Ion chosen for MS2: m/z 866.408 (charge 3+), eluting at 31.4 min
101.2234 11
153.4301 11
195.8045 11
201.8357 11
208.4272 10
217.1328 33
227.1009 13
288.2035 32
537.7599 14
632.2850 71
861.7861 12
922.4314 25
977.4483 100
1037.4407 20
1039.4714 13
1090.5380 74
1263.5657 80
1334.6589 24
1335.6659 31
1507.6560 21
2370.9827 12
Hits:
- FRQLMGEDIPFPEDGYQGNDIR (60%)
Annotated peaks:
101.2234 11 unknown
153.4301 11 unknown
195.8045 11 unknown
201.8357 11 unknown
208.4272 10 unknown
217.1328 33 unknown
227.1009 13 internal-PE
288.2035 32 y2
537.7599 14 unknown
632.2850 71 y11^2
861.7861 12 unknown
922.4314 25 y8
977.4483 100 b8
1037.4407 20 unknown
1039.4714 13 unknown
1090.5380 74 b9
1263.5657 80 y11
1334.6589 24 b11
1335.6659 31 b11 13C
1507.6560 21 unknown
2370.9827 12 unknown

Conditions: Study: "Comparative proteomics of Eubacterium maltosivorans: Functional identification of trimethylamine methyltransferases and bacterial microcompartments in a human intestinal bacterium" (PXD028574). The specimen is from Eubacterium maltosivorans. Eubacterium maltosivorans, a human gut bacterium, was grown on different quaternary amines (carnitine, choline, betaine) and a further condition to identify proteins such as trimethylamine methyltransferases and bacterial microcompartment proteins involved in their degradation. Each condition was done in two biological replicates and analysed by shotgun proteomics. Experimental condition: material: cells; medium: basal medium with 2.5 g/L peptone and 2.5 g/L yeast extract; time: late exponential phase. The enzyme used for digestion was trypsin. The measurements used Orbitrap Exploris 480 as the mass spectrometer and HCD for fragmentation.